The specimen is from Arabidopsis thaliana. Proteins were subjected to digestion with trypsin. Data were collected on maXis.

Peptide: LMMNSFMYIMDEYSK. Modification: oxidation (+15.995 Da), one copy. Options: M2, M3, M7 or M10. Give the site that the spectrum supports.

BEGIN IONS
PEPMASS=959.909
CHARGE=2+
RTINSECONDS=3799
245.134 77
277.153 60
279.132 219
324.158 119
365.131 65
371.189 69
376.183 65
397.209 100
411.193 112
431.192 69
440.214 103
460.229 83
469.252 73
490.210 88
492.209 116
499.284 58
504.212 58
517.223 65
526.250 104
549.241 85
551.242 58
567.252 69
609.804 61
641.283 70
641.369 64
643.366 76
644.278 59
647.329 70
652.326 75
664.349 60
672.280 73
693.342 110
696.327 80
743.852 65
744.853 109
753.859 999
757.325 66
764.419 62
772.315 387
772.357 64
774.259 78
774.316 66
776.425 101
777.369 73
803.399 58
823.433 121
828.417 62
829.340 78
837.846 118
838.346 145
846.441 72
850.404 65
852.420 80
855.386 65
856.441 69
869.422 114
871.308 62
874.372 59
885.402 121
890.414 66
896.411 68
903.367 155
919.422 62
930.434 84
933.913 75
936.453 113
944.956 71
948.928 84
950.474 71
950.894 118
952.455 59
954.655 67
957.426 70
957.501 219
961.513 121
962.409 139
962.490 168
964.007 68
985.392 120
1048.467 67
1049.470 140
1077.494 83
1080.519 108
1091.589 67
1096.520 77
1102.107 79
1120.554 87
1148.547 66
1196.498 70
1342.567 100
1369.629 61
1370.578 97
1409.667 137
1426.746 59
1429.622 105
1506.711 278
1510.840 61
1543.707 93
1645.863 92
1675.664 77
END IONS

M7 fits y7 at 885.402 and y8 at 1048.467; the alternative, M10, fails to. A fit to b4 at 490.210 and y10 at 1342.567 is obtained with M7 and not with M3. Take b4 at 490.210, y13++ at 837.846 and y10 at 1342.567: this evidence fits M7 and not M2. So it is M7: LMMNSFM[Oxidation]YIMDEYSK.

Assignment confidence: 0.98
Interpreted peaks:
y6: 772.315
y14++: 903.367
y13++ isotope: 838.346
y7: 885.402
prec-H2O++: 950.894
y13++: 837.846
y4: 526.250
y3: 397.209
y10: 1342.567
b4: 490.210
y13-NH3++: 829.340
b2: 245.134
y5: 641.283
y8: 1048.467